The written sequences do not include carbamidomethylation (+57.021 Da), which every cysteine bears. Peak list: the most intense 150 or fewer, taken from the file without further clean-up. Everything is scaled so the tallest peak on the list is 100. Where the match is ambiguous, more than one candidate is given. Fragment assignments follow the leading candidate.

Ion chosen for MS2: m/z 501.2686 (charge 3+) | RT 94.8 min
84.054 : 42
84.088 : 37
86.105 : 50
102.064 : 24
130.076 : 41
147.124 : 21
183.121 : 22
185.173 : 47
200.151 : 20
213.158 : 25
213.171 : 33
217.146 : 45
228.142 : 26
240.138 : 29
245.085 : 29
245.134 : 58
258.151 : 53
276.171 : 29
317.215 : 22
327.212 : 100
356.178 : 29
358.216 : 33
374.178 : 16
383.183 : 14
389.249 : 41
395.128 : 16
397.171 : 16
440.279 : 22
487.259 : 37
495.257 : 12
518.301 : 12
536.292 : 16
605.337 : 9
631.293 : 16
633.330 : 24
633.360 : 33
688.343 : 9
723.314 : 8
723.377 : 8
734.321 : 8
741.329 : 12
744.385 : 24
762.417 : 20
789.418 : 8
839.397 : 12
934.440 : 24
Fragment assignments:
389.249 y3
536.292 y4
633.360 y5
762.417 y6
934.440 y8
213.158 b2
327.212 b3
440.279 b4
258.151 y2-H2O
518.301 y4-H2O
744.385 y6-H2O
723.377 b7-NH3
495.257 prec-H2O+++
358.216 int PFL
487.259 int EPFL
Shortlist:
- VLNLQGDEPFLEK | firm, 99%
Calculated mass: 1500.7824 Da
Matched intensity: 37%
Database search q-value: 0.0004
Protein: 3-deoxy-manno-octulosonate cytidylyltransferase (kdsB, O25016)
Location: 89-101
Observed mass: 1500.784 Da
Stretches of unproven order: V1-L2, G6-D7, L11-K13

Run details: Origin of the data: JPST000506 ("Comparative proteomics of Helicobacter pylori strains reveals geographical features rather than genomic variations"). Proteins were subjected to digestion with trypsin.